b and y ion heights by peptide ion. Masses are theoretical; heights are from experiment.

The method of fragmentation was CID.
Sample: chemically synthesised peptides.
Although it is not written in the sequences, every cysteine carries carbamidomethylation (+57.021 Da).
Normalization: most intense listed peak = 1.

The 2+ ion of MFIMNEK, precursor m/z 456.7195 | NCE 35
{147.113, 0.01} (y1)
{261.123, 0.01} (y4^2+)
{276.155, 0.01} (y2)
{279.116, 0.42} (b2)
{317.665, 0.01} (y5^2+)
{390.198, 0.05} (y3)
{391.199, 0.02} (y6^2+)
{392.200, 0.11} (b3)
{521.239, 0.23} (y4)
{523.241, 0.02} (b4)
{634.323, 1.00} (y5)
{637.284, 0.01} (b5)
{766.326, 0.01} (b6)
{781.391, 0.25} (y6)

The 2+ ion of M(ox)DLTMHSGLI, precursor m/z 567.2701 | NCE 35
{245.186, 0.04} (y2)
{263.070, 0.11} (b2)
{302.207, 0.01} (y3)
{329.173, 0.01} (y6^2+)
{376.154, 0.12} (b3)
{389.239, 0.03} (y4)
{416.670, 0.01} (b7^2+)
{436.239, 0.13} (y8^2+)
{445.181, 0.07} (b8^2+)
{477.201, 0.07} (b4)
{493.752, 0.01} (y9^2+)
{501.723, 1.00} (b9^2+)
{526.298, 0.15} (y5)
{608.242, 0.02} (b5)
{657.339, 0.12} (y6)
{745.301, 0.08} (b6)
{758.387, 0.30} (y7)
{832.333, 0.04} (b7)
{871.471, 0.16} (y8)
{889.354, 0.18} (b8)
{986.498, 0.03} (y9)
{1002.438, 0.42} (b9)

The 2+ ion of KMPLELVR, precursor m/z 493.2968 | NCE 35
{175.119, 0.12} (y1)
{260.143, 0.10} (b2)
{274.187, 0.09} (y2)
{300.165, 0.02} (b5^2+)
{357.195, 0.03} (b3)
{363.729, 0.15} (y6^2+)
{387.271, 0.04} (y3)
{406.241, 0.04} (b7^2+)
{429.249, 0.44} (y7^2+)
{470.280, 0.10} (b4)
{516.314, 0.08} (y4)
{599.322, 0.03} (b5)
{629.398, 0.05} (y5)
{712.406, 0.02} (b6)
{726.451, 1.00} (y6)
{811.475, 0.07} (b7)
{857.491, 0.41} (y7)